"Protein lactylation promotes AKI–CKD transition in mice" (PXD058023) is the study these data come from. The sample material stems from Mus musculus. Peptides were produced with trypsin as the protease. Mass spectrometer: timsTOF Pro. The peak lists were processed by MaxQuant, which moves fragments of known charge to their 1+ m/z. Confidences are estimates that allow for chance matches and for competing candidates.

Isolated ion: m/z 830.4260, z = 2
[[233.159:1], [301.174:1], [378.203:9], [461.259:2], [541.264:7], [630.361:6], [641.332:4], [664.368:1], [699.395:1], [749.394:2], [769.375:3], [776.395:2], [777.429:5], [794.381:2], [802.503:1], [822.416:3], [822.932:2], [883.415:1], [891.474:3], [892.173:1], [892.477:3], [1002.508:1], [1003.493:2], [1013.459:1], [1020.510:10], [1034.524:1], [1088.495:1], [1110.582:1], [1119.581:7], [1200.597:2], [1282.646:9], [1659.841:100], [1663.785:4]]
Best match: YK[hydroxyisobutyryl]YVENFGLIDGR
Reliability: 90%
Competing matches: none found
Molecular formula: C77H114N18O23 | Theoretical neutral mass: 1658.8304 Da | Mass error: +4.2 ppm | Cleavages seen: 7 of 12 | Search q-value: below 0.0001 | Observed mass: 1658.837 Da | Order not fixed by the main ion series: Y1-K2, G8-L9, I10-R13
Fragment annotation: 378.203 (b2), 541.264 (b3), 630.361 (y6), 769.375 (b5), 777.429 (y7), 883.415 (b6), 891.474 (y8), 892.477 (y8 M+1), 1002.508 (y9-H2O), 1003.493 (y9-NH3), 1013.459 (b7-NH3), 1020.510 (y9), 1119.581 (y10), 1200.597 (b9), 1282.646 (y11), 1659.841 (prec)